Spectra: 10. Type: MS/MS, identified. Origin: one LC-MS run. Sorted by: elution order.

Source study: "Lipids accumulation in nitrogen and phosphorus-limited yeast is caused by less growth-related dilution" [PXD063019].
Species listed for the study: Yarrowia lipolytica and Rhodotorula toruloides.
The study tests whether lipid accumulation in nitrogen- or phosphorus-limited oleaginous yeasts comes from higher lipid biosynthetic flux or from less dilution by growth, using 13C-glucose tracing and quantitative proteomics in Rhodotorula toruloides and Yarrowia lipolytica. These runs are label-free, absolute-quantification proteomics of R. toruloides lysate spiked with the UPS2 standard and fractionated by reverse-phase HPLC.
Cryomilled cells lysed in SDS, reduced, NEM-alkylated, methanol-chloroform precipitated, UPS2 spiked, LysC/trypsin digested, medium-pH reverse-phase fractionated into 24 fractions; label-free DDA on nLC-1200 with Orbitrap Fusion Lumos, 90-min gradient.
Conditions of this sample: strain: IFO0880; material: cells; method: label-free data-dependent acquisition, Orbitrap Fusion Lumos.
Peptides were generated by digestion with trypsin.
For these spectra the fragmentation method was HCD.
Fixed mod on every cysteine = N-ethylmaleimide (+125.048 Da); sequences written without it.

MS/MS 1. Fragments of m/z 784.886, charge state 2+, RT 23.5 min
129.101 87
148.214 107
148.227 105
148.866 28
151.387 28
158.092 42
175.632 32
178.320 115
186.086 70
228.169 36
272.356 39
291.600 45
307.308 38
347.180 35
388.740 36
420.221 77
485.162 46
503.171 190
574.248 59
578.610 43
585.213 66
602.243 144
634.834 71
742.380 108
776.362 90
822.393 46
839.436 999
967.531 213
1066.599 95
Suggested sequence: NADSDVKPPSGPAASR
Chance of being right: 90%
Bond coverage: 6 of 15
Residues whose order the peaks leave open: N1-A2, S4-D5, P9-R16
Matched peaks: a2 (158.092) | b2 (186.086) | internal VK (228.169) | y9^2 (420.221) | b5-H2O (485.162) | b5 (503.171) | a6 (574.248) | b6-NH3 (585.213) | b6 (602.243) | y13^2 (634.834) | y8 (742.380) | p-NH3^2 (776.362) | y9 (839.436) | y10 (967.531) | y11 (1066.599)

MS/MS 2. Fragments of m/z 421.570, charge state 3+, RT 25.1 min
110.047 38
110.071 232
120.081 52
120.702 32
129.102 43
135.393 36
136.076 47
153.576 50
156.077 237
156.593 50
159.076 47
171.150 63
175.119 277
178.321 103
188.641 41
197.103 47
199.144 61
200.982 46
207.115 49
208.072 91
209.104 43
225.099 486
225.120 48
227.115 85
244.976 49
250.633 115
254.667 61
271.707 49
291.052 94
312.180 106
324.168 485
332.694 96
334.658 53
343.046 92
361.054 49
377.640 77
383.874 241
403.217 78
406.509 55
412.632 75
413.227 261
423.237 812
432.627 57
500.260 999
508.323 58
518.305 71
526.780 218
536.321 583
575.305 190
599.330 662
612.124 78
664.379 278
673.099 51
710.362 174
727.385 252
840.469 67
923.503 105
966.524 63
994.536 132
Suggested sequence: SHVVIQVSTHR
Chance of being right: 99%
Bond coverage: 9 of 10
Residues whose order the peaks leave open: S1-H2
Matched peaks: imm(H) (110.071) | y2^2 (156.593) | internal VV-CO (171.150) | y1 (175.119) | a2 (197.103) | internal VV (199.144) | y3^2 (207.115) | b2 (225.099) | y4^2 (250.633) | y2 (312.180) | b3 (324.168) | b6^2 (332.694) | y3 (413.227) | b4 (423.237) | y4 (500.260) | a5 (508.323) | b5-H2O (518.305) | b5 (536.321) | y5 (599.330) | b6 (664.379) | y6-NH3 (710.362) | y6 (727.385) | y7 (840.469)

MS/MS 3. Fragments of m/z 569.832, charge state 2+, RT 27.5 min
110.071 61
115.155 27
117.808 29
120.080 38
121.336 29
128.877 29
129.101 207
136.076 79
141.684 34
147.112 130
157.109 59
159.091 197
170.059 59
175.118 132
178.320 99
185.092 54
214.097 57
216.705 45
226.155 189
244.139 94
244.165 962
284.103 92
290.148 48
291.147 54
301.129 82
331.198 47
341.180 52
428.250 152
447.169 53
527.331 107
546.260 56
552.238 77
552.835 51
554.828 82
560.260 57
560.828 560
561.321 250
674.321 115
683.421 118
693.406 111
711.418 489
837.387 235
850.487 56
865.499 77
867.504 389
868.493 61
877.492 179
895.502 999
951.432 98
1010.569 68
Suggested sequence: RIGISPSPSPK
Chance of being right: 99%
Bond coverage: 5 of 10
Residues whose order the peaks leave open: R1-S5, P6-S7
Matched peaks: y1-H2O (129.101) | y1 (147.112) | internal SP (185.092) | y2-H2O (226.155) | y2 (244.165) | y3 (331.198) | y7-H2O^2 (341.180) | y4 (428.250) | b5 (527.331) | p-H2O^2 (560.828) | p-NH3^2 (561.321) | a7 (683.421) | b7-H2O (693.406) | b7 (711.418) | a9 (867.504) | b9-H2O (877.492) | b9 (895.502)

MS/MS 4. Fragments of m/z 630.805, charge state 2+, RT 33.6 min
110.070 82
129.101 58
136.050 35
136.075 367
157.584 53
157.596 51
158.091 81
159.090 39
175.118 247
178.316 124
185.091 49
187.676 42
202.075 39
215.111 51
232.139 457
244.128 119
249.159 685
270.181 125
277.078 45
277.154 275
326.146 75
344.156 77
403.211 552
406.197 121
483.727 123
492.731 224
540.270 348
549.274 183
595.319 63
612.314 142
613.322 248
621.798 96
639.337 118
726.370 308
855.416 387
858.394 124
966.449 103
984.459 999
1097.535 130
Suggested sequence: YLEESVHPMR
Chance of being right: 99%
Bond coverage: 8 of 9
Residues whose order the peaks leave open: P8-M9
Matched peaks: imm(H) (110.070) | imm(Y) (136.075) | y1-NH3 (158.091) | y1 (175.118) | a2 (249.159) | b2 (277.154) | y3 (403.211) | b3 (406.197) | y8-H2O^2 (483.727) | y8^2 (492.731) | y4 (540.270) | y9^2 (549.274) | p-H2O^2 (621.798) | y5 (639.337) | y6 (726.370) | y7 (855.416) | b7 (858.394) | y8-H2O (966.449) | y8 (984.459) | y9 (1097.535)

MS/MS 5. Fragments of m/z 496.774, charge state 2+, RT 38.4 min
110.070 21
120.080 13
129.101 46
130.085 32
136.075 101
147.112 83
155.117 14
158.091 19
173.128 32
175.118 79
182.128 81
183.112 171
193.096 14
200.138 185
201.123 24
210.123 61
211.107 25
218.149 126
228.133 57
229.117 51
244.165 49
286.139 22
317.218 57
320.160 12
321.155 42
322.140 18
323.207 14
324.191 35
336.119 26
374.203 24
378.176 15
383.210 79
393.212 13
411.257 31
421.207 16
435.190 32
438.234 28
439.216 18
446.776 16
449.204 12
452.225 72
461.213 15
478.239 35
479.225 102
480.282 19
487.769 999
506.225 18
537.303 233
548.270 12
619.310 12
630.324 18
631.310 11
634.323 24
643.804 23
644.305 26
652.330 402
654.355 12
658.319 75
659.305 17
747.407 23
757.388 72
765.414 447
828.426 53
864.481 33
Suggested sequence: QVLDGYVAK
Chance of being right: 99%
Bond coverage: 8 of 8
Residues whose order the peaks leave open: none
Matched peaks: y1-H2O (129.101) | y1-NH3 (130.085) | imm(Y) (136.075) | y1 (147.112) | a2 (200.138) | y2-NH3 (201.123) | b2-H2O (210.123) | b2-NH3 (211.107) | y2 (218.149) | b2 (228.133) | internal LD (229.117) | internal LDG (286.139) | y3 (317.218) | internal GYV (320.160) | b3-H2O (323.207) | b3-NH3 (324.191) | internal DGY (336.119) | y7-H2O^2 (374.203) | y7^2 (383.210) | internal DGYV (435.190) | b4-H2O (438.234) | b4-NH3 (439.216) | internal LDGY (449.204) | y4 (480.282) | p-H2O^2 (487.769) | y5 (537.303) | y6-H2O (634.323) | y6 (652.330) | b6-H2O (658.319) | b6-NH3 (659.305) | y7-H2O (747.407) | b7-H2O (757.388) | y7 (765.414) | b8-H2O (828.426) | y8 (864.481)

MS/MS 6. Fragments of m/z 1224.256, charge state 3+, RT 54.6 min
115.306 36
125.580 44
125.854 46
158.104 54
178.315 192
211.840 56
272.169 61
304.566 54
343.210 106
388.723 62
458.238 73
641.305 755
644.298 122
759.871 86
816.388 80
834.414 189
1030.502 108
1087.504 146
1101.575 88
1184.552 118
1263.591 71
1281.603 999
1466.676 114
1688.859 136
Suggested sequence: HPPTNSSLPVASTSAAAVTGGETAGQPPGSEAVADDAPR
Chance of being right: 90%
Bond coverage: 12 of 38
Residues whose order the peaks leave open: H1-L8, P9-A11, S12-A16, A17-V18, T19-A24, G25-Q26, G29-V33, A34-D35, P38-R39
Matched peaks: y2 (272.169) | y3 (343.210) | y4 (458.238) | y13^2 (641.305) | y6 (644.298) | b16^2 (759.871) | b8-H2O (816.388) | b8 (834.414) | y11 (1087.504) | b11 (1101.575) | y12 (1184.552) | y13-H2O (1263.591) | y13 (1281.603) | y15 (1466.676) | b18 (1688.859)

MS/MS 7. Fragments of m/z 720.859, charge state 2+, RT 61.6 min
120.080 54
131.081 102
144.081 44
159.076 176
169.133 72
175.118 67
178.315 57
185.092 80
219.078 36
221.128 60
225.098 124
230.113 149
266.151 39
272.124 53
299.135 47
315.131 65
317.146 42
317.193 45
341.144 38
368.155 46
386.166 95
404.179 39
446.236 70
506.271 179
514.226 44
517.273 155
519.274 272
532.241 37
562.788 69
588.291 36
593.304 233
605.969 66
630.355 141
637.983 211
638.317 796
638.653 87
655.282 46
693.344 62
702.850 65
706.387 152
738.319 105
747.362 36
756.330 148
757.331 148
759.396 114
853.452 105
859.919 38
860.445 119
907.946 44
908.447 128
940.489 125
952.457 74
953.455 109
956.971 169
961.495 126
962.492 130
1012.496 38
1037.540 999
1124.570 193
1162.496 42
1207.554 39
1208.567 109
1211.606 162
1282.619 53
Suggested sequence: SAASSPSFLSPSFR
Chance of being right: 99%
Bond coverage: 10 of 13
Residues whose order the peaks leave open: S1-A2, P11-F13
Matched peaks: imm(F) (120.080) | a2 (131.081) | b2 (159.076) | y1 (175.118) | internal SP (185.092) | b3 (230.113) | internal SSP (272.124) | b4-H2O (299.135) | b4 (317.146) | b5-H2O (386.166) | b5 (404.179) | y4 (506.271) | y9^2 (519.274) | y10^2 (562.788) | y5 (593.304) | y6 (706.387) | y7 (853.452) | y8 (940.489) | y9 (1037.540) | y10 (1124.570) | y11 (1211.606)

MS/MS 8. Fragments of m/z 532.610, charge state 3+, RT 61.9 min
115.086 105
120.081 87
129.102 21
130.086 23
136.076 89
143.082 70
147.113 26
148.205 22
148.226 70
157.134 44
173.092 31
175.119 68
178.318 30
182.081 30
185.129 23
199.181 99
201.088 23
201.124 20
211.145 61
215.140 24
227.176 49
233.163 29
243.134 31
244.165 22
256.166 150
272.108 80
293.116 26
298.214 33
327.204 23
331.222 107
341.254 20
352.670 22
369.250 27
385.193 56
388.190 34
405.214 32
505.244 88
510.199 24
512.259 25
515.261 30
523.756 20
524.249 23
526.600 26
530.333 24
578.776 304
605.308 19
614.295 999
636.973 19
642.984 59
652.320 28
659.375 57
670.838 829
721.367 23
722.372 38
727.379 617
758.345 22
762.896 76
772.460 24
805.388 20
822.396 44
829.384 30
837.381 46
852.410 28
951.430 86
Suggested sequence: AALLAFYAAEEDRR
Chance of being right: 99%
Bond coverage: 10 of 13
Residues whose order the peaks leave open: Y7-A8, E10-D12
Matched peaks: a2 (115.086) | imm(F) (120.081) | imm(Y) (136.076) | b2 (143.082) | internal AL-CO (157.134) | internal AE-CO (173.092) | y1 (175.119) | internal AL (185.129) | internal LL-CO (199.181) | internal AE (201.088) | internal LL (227.176) | b3 (256.166) | internal ALL (298.214) | y2 (331.222) | a4 (341.254) | y5^2 (352.670) | b4 (369.250) | y6^2 (388.190) | y8^2 (505.244) | y9^2 (578.776) | y10^2 (614.295) | y11^2 (670.838) | y12^2 (727.379) | y6-NH3 (758.345) | y13^2 (762.896) | y7-NH3 (829.384)

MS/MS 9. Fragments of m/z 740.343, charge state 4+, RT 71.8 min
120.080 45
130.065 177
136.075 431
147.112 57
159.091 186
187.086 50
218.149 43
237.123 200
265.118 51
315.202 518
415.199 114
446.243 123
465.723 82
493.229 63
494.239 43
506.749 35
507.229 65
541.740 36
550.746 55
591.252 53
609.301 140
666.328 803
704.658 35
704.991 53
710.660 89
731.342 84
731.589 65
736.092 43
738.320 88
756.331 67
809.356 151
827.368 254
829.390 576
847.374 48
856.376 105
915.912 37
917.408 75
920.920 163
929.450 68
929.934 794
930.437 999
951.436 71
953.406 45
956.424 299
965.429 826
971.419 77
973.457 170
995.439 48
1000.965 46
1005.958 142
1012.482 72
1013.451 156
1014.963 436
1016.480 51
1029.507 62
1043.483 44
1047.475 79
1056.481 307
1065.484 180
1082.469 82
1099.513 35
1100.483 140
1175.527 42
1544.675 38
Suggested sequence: EGGIHDFAWSPNDREFAVTYGYMPAK
Chance of being right: 99%
Bond coverage: 15 of 25
Residues whose order the peaks leave open: E1-H5, D6-F7, P11-E15, F16-A17
Matched peaks: imm(F) (120.080) | imm(Y) (136.075) | y1 (147.112) | imm(W) (159.091) | y2 (218.149) | internal TY-CO (237.123) | internal TY (265.118) | y3 (315.202) | y7^2 (415.199) | y4 (446.243) | y8^2 (465.723) | b5 (494.239) | y9-NH3^2 (506.749) | b9^2 (507.229) | b10-H2O^2 (541.740) | b10^2 (550.746) | b6-H2O (591.252) | y5 (609.301) | y6 (666.328) | b19^3 (710.660) | p-NH3^4 (736.092) | b7-H2O (738.320) | b7 (756.331) | b8-H2O (809.356) | b8 (827.368) | y7 (829.390) | b15-H2O^2 (847.374) | b15^2 (856.376) | y16^2 (929.934) | y8 (930.437) | b17-H2O^2 (956.424) | b17^2 (965.429) | y17^2 (973.457) | b9-H2O (995.439) | b18-H2O^2 (1005.958) | y9-NH3 (1012.482) | b9 (1013.451) | b18^2 (1014.963) | y9 (1029.507) | b19-H2O^2 (1056.481) | b19^2 (1065.484) | b10-H2O (1082.469) | b10 (1100.483) | b21^2 (1175.527)

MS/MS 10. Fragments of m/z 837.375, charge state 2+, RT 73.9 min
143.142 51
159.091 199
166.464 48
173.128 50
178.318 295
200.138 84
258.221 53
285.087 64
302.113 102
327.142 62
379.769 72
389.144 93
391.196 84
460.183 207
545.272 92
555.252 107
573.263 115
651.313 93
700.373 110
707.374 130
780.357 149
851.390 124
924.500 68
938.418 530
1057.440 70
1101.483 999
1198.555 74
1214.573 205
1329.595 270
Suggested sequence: ASWDIYSAEEEFAR
Chance of being right: 99%
Bond coverage: 7 of 13
Residues whose order the peaks leave open: A1-W3, E10-R14
Matched peaks: imm(W) (159.091) | internal WD (302.113) | b3-H2O (327.142) | internal SWD (389.144) | b4 (460.183) | a5 (545.272) | b5-H2O (555.252) | b5 (573.263) | y5 (651.313) | y6 (780.357) | y7 (851.390) | y8 (938.418) | y9 (1101.483) | y10 (1214.573) | y11 (1329.595)